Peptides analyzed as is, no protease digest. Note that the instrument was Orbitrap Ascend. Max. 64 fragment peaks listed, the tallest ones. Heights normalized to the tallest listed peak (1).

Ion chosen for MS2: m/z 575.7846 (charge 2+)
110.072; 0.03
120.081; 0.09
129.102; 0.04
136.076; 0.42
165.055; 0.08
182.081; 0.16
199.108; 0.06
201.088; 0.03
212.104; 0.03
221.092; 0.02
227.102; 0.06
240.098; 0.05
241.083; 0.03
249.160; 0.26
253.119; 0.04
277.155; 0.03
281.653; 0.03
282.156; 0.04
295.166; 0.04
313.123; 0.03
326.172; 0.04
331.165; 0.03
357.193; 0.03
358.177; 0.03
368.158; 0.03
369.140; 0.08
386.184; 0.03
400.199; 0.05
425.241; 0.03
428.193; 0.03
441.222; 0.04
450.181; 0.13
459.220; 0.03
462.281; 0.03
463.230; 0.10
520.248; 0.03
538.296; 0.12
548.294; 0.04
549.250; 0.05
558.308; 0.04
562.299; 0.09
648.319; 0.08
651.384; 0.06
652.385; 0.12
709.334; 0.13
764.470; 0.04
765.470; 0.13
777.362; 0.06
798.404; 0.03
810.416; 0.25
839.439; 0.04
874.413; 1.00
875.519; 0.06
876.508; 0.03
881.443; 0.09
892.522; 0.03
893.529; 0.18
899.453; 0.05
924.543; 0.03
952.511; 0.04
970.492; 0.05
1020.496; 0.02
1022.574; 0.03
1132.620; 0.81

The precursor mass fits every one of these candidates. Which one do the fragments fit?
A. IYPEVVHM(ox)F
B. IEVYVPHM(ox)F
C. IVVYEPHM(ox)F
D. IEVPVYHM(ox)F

IYPEVVHM(ox)F, labeled A. The b and y ions that match come to 7 for A, 2 for B, 2 for C and 2 for D.

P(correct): 99%
Peaks accounted for:
imm H 110.07
imm F 120.08
imm Y 136.08
a2 249.16
b2 277.16
y2 313.12
PEV internal 326.17
y3-CH4SO 386.18
PEVV internal 425.24
y3 450.18
y4 549.25
PEVVH internal 562.30
y5 648.32
PEVVHM(ox) internal 709.33
y6 777.36
y7-CH4SO 810.42
y7 874.41
Likely co-fragmented peptide: QEQLIRSLY/2 at m/z 575.32, with y1 182.08, y2 295.17, y4 538.30, y5 651.38, y6 764.47, y7 892.52